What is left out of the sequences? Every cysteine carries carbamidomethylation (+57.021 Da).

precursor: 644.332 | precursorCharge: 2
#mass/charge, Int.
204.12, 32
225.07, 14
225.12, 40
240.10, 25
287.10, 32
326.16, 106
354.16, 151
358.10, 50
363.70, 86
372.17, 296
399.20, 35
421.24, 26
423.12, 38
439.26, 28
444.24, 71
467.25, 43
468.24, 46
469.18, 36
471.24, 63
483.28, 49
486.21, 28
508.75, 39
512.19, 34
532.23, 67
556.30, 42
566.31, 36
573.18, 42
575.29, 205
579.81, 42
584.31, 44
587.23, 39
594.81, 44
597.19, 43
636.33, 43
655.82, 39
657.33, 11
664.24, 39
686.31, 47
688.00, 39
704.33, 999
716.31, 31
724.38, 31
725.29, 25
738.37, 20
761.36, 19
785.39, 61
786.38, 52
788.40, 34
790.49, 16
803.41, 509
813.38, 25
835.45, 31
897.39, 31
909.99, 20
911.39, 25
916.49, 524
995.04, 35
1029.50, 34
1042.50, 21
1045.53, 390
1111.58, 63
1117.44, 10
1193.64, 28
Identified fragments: y4 575.29, y5 704.33, y6 803.41, y7 916.49, y8 1045.53, y9²⁺ 579.81, b3 372.17, y5-H2O 686.31, y6-H2O 785.39, y6-NH3 786.38, b2-H2O 225.12, b3-H2O 354.16, b4-H2O 467.25, b5-H2O 566.31
Candidates: {"ELELVEDVWR": "99%"}
Mods: none
Formula: C58H90N14O19
Bond coverage: 6 of 9
Source protein: RILP-like protein 1 (RILPL1, Q5EBL4)
Residues: 104-113
Protein's organism: Homo sapiens
Precursor neutral mass: 1286.649 Da
Order taken from the database: D7-R10

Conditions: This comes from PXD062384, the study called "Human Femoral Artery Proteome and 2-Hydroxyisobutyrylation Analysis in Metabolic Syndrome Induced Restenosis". Species: Homo sapiens. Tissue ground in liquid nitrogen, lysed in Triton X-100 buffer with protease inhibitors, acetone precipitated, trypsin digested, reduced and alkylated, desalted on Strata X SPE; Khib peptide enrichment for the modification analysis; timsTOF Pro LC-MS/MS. Protease: trypsin. Run on timsTOF Pro. Processing: isotope clusters collapsed and converted to charge 1; other peaks left as measured.